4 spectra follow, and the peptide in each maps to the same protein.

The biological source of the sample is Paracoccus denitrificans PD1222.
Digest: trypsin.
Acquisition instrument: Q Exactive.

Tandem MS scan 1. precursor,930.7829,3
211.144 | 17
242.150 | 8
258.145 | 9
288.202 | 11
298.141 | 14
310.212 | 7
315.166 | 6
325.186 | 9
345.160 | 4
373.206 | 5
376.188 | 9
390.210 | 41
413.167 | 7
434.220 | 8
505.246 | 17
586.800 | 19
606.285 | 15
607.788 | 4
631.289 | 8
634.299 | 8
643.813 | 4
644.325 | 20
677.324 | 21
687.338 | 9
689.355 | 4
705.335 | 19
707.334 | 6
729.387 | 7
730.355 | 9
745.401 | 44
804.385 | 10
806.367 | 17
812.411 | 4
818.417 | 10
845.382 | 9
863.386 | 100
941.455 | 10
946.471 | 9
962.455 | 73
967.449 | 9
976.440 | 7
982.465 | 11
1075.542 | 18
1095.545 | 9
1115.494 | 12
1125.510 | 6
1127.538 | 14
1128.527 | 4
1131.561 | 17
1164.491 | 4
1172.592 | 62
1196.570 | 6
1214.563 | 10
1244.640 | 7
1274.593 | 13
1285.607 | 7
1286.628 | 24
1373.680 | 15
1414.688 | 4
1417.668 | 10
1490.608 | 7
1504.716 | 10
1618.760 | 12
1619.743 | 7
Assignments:
m/z 390.21: y4
m/z 505.25: y5 +D
m/z 606.29: y6 +T
m/z 677.32: y7 +A
m/z 806.37: y8 +E
m/z 863.39: y9 +G
m/z 962.46: y10 +V
m/z 1075.54: y11 +I
m/z 1172.59: y12 +P
m/z 586.80: y12^2+
m/z 1286.63: y13 +N
m/z 643.81: y13^2+
m/z 1417.67: y14 +M
m/z 315.17: b3 +GKE
m/z 644.33: b6 +TLD
m/z 812.41: b8 +PA
m/z 941.46: b9 +E
m/z 1127.54: b10 +W
m/z 1274.59: b11 +F
m/z 1373.68: b12 +V
m/z 687.34: b12^2+
m/z 1504.72: b13 +M
m/z 1618.76: b14 +N
m/z 845.38: y9-H2O
m/z 298.14: b3-NH3
m/z 211.14: PI internal
m/z 258.15: KE internal
m/z 310.21: PIV internal
m/z 325.19: NPI internal
m/z 345.16: VMN internal
m/z 413.17: DPAE internal
m/z 631.29: PAEWF internal
m/z 730.36: PAEWFV internal
ID: GKETLDPAEWFVMNPIVGEATDGTGR (prob. 99%)

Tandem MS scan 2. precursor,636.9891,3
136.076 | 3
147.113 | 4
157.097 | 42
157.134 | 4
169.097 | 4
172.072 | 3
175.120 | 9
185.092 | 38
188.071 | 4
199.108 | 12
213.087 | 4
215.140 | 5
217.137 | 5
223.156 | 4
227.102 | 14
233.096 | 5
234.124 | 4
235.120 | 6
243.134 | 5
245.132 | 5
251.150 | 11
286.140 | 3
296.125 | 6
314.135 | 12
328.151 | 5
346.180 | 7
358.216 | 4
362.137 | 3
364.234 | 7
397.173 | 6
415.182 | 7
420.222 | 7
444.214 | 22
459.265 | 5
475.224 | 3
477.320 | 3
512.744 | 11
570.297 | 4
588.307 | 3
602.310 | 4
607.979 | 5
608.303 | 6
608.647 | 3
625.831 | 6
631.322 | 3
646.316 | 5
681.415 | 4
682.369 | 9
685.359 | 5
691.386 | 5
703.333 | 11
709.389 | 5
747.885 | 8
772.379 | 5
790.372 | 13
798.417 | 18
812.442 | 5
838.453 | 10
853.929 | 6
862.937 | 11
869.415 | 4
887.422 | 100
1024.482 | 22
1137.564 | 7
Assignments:
m/z 175.12: y1 +R
m/z 420.22: y4 +SSA
m/z 646.32: y6 +PE
m/z 703.33: y7 +G
m/z 790.37: y8 +S
m/z 887.42: y9 +P
m/z 444.21: y9^2+
m/z 1024.48: y10 +H
m/z 512.74: y10^2+
m/z 1137.56: y11 +L
m/z 625.83: y12^2+ +L
m/z 682.37: y13^2+ +L
m/z 747.89: y14^2+ +M
m/z 798.42: y15^2+ +T
m/z 862.94: y16^2+ +E
m/z 607.98: y17^3+ +P
m/z 185.09: b2 +SP
m/z 314.14: b3 +E
m/z 415.18: b4 +T
m/z 869.42: y9-H2O
m/z 853.93: y16-H2O^2+
m/z 296.13: b3-H2O
m/z 397.17: b4-H2O
m/z 157.10: a2
m/z 286.14: a3
m/z 199.11: PE-CO internal
m/z 217.14: ML-CO internal
m/z 223.16: LH-CO internal
m/z 227.10: PE internal
m/z 233.10: TM internal
m/z 235.12: HP internal
m/z 245.13: ML internal
m/z 251.15: LH internal
m/z 328.15: PET internal
m/z 346.18: TML internal
m/z 358.22: MLL internal
m/z 362.14: ETM internal
m/z 364.23: LLH internal
m/z 459.27: TMLL internal
m/z 475.22: ETML internal
m/z 477.32: LLLH internal
m/z 685.36: PETMLL internal
ID: SPETMLLLHPSGPESSAR (prob. 99%)

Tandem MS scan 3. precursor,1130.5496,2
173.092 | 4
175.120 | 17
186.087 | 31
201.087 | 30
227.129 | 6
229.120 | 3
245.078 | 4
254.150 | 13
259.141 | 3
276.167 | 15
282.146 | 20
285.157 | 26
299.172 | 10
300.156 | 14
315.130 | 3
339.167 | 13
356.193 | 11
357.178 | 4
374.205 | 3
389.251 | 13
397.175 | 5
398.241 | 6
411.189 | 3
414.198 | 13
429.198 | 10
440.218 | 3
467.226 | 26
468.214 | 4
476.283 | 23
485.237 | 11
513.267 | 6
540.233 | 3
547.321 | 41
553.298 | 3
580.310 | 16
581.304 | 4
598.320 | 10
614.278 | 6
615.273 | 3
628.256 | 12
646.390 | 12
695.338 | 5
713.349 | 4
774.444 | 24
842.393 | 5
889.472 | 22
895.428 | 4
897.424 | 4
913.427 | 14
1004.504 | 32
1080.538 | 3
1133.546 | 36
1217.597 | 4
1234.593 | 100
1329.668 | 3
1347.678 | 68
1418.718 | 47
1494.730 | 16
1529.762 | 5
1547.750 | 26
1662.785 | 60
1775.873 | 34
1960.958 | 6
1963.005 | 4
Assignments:
m/z 175.12: y1 +R
m/z 276.17: y2 +T
m/z 389.25: y3 +L
m/z 476.28: y4 +S
m/z 547.32: y5 +A
m/z 646.39: y6 +V
m/z 774.44: y7 +Q
m/z 889.47: y8 +D
m/z 1004.50: y9 +D
m/z 1133.55: y10 +E
m/z 1234.59: y11 +T
m/z 1347.68: y12 +L
m/z 1418.72: y13 +A
m/z 1547.75: y14 +E
m/z 1662.79: y15 +D
m/z 1775.87: y16 +L
m/z 1960.96: y18 +GQ
m/z 201.09: b2 +EA
m/z 300.16: b3 +V
m/z 357.18: b4 +G
m/z 485.24: b5 +Q
m/z 598.32: b6 +L
m/z 713.35: b7 +D
m/z 842.39: b8 +E
m/z 913.43: b9 +A
m/z 259.14: y2-NH3
m/z 1329.67: y12-H2O
m/z 282.15: b3-H2O
m/z 339.17: b4-H2O
m/z 467.23: b5-H2O
m/z 468.21: b5-NH3
m/z 580.31: b6-H2O
m/z 695.34: b7-H2O
m/z 173.09: a2
m/z 186.09: GQ internal
m/z 229.12: LD internal
m/z 245.08: DE internal
m/z 285.16: VGQ internal
m/z 299.17: GQL internal
m/z 356.19: AVGQ internal
m/z 398.24: VGQL internal
m/z 414.20: GQLD internal
m/z 429.20: LDEA internal
ID: EAVGQLDEALTEDDQVASLTR (prob. 99%)

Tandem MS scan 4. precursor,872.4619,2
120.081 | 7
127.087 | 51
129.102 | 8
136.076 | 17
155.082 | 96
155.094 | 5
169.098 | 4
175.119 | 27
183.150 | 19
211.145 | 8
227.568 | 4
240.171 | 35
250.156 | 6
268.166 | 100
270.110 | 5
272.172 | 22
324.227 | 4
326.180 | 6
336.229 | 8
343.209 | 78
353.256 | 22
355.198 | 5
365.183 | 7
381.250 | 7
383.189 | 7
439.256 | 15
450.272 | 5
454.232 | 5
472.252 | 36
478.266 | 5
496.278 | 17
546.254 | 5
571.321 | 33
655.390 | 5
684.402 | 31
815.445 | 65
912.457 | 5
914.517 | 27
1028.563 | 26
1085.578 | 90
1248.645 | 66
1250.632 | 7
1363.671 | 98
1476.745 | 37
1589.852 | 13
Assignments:
m/z 175.12: y1 +R
m/z 343.21: y3 +PA
m/z 472.25: y4 +E
m/z 571.32: y5 +V
m/z 684.40: y6 +I
m/z 815.45: y7 +M
m/z 914.52: y8 +V
m/z 1028.56: y9 +N
m/z 1085.58: y10 +G
m/z 1248.65: y11 +Y
m/z 1363.67: y12 +D
m/z 1476.75: y13 +L
m/z 1589.85: y14 +L
m/z 155.08: b2 +GP
m/z 268.17: b3 +L
m/z 381.25: b4 +L
m/z 496.28: b5 +D
m/z 326.18: y3-NH3
m/z 250.16: b3-H2O
m/z 478.27: b5-H2O
m/z 912.46: b9-NH3
m/z 127.09: a2
m/z 240.17: a3
m/z 353.26: a4
m/z 169.10: PA internal
m/z 183.15: PL-CO internal
m/z 211.15: PL internal
m/z 324.23: PLL internal
m/z 439.26: PLLD internal
m/z 136.08: Imm-Y
ID: GPLLDYGNVMIVEPAR (prob. 99%)

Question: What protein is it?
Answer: Peptidase M23B (Pden_2507, A1B500).

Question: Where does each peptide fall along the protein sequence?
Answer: EAVGQLDEALTEDDQVASLTR (49-69), SPETMLLLHPSGPESSAR (119-136), GPLLDYGNVMIVEPAR (296-311), GKETLDPAEWFVMNPIVGEATDGTGR (377-402).

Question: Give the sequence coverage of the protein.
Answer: 81 of 411 residues, which is 20%.